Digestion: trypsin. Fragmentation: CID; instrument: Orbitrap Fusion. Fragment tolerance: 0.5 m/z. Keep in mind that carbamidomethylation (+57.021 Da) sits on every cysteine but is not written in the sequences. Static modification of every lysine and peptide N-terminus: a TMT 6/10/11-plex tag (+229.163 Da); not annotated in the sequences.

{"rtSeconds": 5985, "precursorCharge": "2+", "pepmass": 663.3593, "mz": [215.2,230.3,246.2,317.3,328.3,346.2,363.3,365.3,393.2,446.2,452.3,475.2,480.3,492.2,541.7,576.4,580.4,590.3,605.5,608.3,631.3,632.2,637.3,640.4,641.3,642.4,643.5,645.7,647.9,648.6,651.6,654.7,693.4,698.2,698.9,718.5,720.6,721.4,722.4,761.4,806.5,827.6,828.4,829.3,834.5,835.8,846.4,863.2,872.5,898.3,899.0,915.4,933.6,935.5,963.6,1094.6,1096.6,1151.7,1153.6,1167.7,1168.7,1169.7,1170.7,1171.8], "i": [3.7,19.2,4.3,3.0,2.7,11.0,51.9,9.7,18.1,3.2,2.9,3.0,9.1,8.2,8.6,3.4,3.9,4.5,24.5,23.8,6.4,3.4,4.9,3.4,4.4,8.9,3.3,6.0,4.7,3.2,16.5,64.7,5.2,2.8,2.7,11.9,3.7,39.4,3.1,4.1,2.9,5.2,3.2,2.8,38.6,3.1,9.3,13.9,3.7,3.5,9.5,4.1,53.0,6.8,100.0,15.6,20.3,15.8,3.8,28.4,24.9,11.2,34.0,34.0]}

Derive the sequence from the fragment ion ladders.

Converting the precursor at m/z 663.3593 (2+) to neutral mass gives 1324.704 Da.

For the y series, read from the C-terminus and start from water plus a proton (19.018):
y(n) 363.3: +344.3 = a stretch of undetermined residues
y(n) 492.2: +128.9 = E
y(n) 605.5: +113.3 = L/I
y(n) 718.5: +113.0 = L/I
y(n) 846.4: +127.9 = Q
y(n) 933.6: +87.2 = S
Interval from the last y ion to the full peptide (MH+): 392.1 = Y with the terminal +229.16

b series (read from the N-terminus; start 1.007, a proton):
b1 393.2: +392.2 = Y with the terminal +229.16
b2 480.3: +87.1 = S
b3 608.3: +128.0 = Q
b4 721.4: +113.1 = L/I
b5 834.5: +113.1 = L/I
b6 963.6: +129.1 = E
b7 1094.6: +131.0 = M
b8 1151.7: +57.1 = G
The last b ion falls 156.0 short of MH+ minus water, which corresponds to R

So the match is YSQLLEMGR, and its mass works out to 1324.701 Da. These steps cannot tell L from I.

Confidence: very high
Matched peaks: 215.2 [y2-NH3] | 346.2 [y3-NH3] | 363.3 [y3] | 365.3 [a1] | 393.2 [b1] | 452.3 [a2] | 475.2 [y4-NH3] | 480.3 [b2] | 492.2 [y4] | 580.4 [a3] | 590.3 [b3-H2O] | 605.5 [y5] | 608.3 [b3] | 654.7 [precursor-H2O++] | 718.5 [y6] | 721.4 [b4] | 722.4 [b4 M+1] | 834.5 [b5] | 846.4 [y7] | 915.4 [y8-H2O] | 933.6 [y8] | 963.6 [b6] | 1094.6 [b7] | 1151.7 [b8]